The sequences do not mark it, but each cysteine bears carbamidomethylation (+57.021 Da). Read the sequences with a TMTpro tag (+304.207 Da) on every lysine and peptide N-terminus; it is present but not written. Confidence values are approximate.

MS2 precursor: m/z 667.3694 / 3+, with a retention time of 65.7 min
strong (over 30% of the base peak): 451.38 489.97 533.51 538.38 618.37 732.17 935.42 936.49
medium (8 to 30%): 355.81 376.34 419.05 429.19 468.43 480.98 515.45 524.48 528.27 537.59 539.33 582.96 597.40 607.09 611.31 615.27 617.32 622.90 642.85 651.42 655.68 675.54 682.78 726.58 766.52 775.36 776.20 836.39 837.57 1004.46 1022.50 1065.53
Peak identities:
451.38 → y1+ +K
538.38 → y2+ +S
651.42 → y3+ +L
489.97 → y6++ +PTE
1065.53 → y7+ +S
533.51 → y7++
582.96 → y8++ +V
376.34 → b1+ +A
836.39 → b5+
935.42 → b6+ +V
468.43 → b6++
1022.50 → b7+ +S
611.31 → b9++ +PT
675.54 → b10++ +E
732.17 → b11++ +L
775.36 → b12++ +S
524.48 → y7-H2O++
1004.46 → b7-H2O+
682.78 → b11-H3PO4++
726.58 → b12-H3PO4++
766.52 → b12-H2O++
539.33 → y2+ isotope
837.57 → b5+ isotope
936.49 → b6+ isotope
Potential peptides: {"APS(ph)PVVSPTELSK": 0.99}
PTMs: phosphorylation on S3
Precursor error: -1.2 ppm
Residues the ladder does not order: P2-V5, P8-T9

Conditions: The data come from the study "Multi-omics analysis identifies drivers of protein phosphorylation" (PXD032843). Sample organism: Mus musculus. The sample: strain: Collaborative Cross strains (mixed in multiplex); material: kidney; treatment: fasted 6 hours; extract: Fe-NTA phosphopeptide enrichment; multiplexed samples: male and female mice of 58 Collaborative Cross strains plus pooled reference. Protease for the digest: trypsin. The experiment used CID for fragmentation. The fragment scans are low resolution (about ±0.5 m/z).